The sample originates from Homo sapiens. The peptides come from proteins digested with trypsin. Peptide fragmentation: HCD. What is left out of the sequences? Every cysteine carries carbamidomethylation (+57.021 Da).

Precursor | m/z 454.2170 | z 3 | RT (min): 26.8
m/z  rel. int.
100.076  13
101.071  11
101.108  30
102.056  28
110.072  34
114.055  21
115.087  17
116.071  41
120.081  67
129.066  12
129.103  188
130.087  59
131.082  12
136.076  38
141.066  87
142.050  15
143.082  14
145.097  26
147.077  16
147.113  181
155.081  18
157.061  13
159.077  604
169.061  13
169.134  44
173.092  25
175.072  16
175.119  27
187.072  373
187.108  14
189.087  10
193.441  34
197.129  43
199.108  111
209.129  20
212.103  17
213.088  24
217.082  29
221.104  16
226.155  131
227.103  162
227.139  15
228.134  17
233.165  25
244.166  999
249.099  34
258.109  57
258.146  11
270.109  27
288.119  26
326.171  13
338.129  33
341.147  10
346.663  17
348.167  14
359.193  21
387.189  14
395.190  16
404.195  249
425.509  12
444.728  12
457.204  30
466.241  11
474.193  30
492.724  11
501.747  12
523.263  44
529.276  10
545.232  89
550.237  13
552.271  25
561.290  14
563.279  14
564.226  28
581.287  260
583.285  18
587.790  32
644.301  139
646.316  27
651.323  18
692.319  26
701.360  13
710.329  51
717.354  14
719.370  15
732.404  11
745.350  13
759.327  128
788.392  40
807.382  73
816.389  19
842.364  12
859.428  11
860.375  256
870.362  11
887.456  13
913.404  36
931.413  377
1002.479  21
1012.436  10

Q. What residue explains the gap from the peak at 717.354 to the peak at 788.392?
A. The gap comes to 71.038. The residue that fits is alanine (A), residue mass 71.037.

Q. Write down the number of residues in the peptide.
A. 13 residues long.

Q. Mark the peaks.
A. 147.113 = y1 +K; 244.166 = y2 +P; 359.193 = y3 +D; 717.354 = y6 +SRN[+0.9840]; 788.392 = y7 +A; 887.456 = y8 +V; 1002.479 = y9 +D; 501.747 = y9 2+; 552.271 = y10 2+ +T; 587.790 = y11 2+ +A; 187.072 = b2 +DA; 258.109 = b3 +A; 129.103 = y1-H2O; 130.087 = y1-NH3; 226.155 = y2-H2O; 227.139 = y2-NH3; 169.061 = b2-H2O; 341.147 = b4-H2O; 492.724 = b10-H2O 2+; 550.237 = b11-H2O 2+; 159.077 = a2; 115.087 = int(AA-CO); 143.082 = int(AA); 145.097 = int(AT-CO); 155.081 = int(AT-H2O); 173.092 = int(AT); 189.087 = int(TD-CO); 213.088 = int(DP); 217.082 = int(TD); 258.146 = int(VAS); 270.109 = int(ATD-H2O); 288.119 = int(ATD); 387.189 = int(ATDV); 474.193 = int(SRN[+0.9840]D); 101.108 = imm. K

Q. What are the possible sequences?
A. DAATDVASRN[+0.9840]DPK
Estimated confidence: 99%

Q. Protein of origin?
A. Protein-glutamine gamma-glutamyltransferase E (TGM3, Q08188), residues 202 to 214.

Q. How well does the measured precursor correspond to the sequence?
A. +1.9 ppm, based on a calculated m/z of 454.2162.

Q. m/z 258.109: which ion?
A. The signal at m/z 258.109 corresponds to b3, namely the first 3 residues (DAA), charge 1+.

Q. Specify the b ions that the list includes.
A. b2 and b3.